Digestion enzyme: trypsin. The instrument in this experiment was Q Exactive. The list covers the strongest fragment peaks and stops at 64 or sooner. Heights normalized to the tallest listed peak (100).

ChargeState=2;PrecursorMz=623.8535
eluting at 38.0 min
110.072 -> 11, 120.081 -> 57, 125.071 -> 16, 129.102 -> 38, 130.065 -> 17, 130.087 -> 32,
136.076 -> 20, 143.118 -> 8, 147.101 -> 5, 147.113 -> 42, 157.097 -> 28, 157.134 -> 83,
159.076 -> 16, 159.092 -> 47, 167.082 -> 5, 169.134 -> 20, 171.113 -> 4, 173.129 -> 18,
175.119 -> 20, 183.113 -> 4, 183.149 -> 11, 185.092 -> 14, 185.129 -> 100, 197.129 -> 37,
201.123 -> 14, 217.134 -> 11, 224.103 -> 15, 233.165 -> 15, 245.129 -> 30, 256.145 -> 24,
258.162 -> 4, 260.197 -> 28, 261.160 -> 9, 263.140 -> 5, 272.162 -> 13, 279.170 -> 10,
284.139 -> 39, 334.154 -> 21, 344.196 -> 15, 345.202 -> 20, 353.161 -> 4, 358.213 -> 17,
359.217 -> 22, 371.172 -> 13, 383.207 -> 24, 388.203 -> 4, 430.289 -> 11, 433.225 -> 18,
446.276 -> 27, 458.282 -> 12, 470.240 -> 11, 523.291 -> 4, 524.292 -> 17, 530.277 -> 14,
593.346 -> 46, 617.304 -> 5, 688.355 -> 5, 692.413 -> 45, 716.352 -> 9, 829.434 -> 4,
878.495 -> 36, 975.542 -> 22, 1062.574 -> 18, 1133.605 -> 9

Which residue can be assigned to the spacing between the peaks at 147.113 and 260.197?
gap=113.084; residue=leucine or isoleucine (L/I); residue mass=113.084

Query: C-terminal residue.
That is lysine (K).

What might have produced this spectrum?
* IASPWVFWLK | 0.99

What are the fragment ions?
- y1, 147.113
- y2, 260.197
- y3, 446.276
- y4, 593.346
- y5, 692.413
- y6, 878.495
- y7, 975.542
- y8, 1062.574
- y9, 1133.605
- b2, 185.129
- b3, 272.162
- y1-H2O, 129.102
- y1-NH3, 130.087
- a2, 157.134
- int(SP-CO), 157.097
- int(AS), 159.076
- int(SP-H2O), 167.082
- int(SP), 185.092
- int(PW-CO), 256.145
- int(PW), 284.139
- int(FW), 334.154
- int(SPW-H2O), 353.161
- int(SPW), 371.172
- int(PWV), 383.207
- int(WVF), 433.225
- int(SPWV), 470.240
- int(PWVF), 530.277
- int(PWVFW), 716.352
- int(PWVFWL), 829.434
- immonium F, 120.081
- immonium W, 159.092

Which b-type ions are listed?
b2 and b3.

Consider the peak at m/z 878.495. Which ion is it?
The peak at m/z 878.495 belongs to y6, i.e. the last 6 residues (WVFWLK), charge 1+.

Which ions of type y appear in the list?
y1, y2, y3, y4, y5, y6, y7, y8 and y9.